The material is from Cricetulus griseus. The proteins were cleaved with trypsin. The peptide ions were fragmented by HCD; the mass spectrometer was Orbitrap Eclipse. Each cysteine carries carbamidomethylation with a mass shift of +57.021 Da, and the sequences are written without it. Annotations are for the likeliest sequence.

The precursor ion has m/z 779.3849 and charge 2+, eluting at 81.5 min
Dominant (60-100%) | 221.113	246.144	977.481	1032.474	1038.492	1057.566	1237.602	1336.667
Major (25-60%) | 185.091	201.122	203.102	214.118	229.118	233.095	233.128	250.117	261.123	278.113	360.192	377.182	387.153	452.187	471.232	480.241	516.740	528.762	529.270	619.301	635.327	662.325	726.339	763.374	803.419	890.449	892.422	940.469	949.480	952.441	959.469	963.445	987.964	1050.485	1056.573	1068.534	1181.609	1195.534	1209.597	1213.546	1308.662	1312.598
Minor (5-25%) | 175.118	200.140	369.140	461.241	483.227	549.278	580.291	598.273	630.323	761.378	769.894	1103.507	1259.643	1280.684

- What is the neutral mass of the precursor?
  The value is 1556.755 Da, the product of (m/z − 1.00728) and 2.

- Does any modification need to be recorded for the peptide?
  No, none.

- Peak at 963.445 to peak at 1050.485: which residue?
  Gap: 87.040 | Match: serine (S) | Residue mass: 87.032

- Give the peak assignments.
  246.144 [y2 +NL], 452.187 [b4], 662.325 [b6 +PL], 763.374 [b7 +T], 892.422 [b8 +E], 963.445 [b9 +A], 1050.485 [b10 +S], 1213.546 [b11 +Y], 1312.598 [b12 +V], 229.118 [y2-NH3], 1032.474 [b10-H2O], 516.740 [b10-H2O^2+], 1195.534 [b11-H2O], 598.273 [b11-H2O^2+], 377.182 [internal-YVN]

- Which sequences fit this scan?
  ADHQPLTEASYVNL
How sure: fairly high, 90%